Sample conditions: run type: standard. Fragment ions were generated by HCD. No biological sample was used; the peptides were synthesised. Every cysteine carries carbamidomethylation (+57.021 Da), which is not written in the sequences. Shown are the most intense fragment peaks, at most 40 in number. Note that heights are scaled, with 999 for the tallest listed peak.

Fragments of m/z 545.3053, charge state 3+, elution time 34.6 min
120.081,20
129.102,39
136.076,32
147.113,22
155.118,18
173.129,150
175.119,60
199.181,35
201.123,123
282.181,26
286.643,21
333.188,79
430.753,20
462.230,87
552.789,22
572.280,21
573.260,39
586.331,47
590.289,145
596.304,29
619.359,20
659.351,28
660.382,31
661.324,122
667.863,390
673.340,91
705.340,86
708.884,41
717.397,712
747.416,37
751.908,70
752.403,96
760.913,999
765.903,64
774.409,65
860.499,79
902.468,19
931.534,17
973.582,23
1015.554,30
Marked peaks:
175.12: y(1) +R
333.19: y(3) +SA
462.23: y(4) +E
590.29: y(5) +Q
661.32: y(6) +A
774.41: y(7) +L
902.47: y(8) +Q
1015.55: y(9) +L
586.33: y(10)++ +R
667.86: y(11)++ +Y
717.40: y(12)++ +V
760.91: y(13)++ +S
201.12: b(2) +LS
619.36: b(5) +VYR
860.50: b(7) +LQ
430.75: b(7)++
973.58: b(8) +L
572.28: y(5)-H2O
573.26: y(5)-NH3
286.64: y(5)-H2O++
659.35: y(11)-NH3++
708.88: y(12)-NH3++
751.91: y(13)-H2O++
752.40: y(13)-NH3++
282.18: b(3)-H2O
173.13: a(2)
136.08: immonium Y
Best hit: LSVYRLQLAQESAR
Certainty: 99%
Alternative assignments: none in contention
Calculated mass: 1632.8948 Da; Cleavages seen: 12 of 13; Stretches of unproven order: S12-A13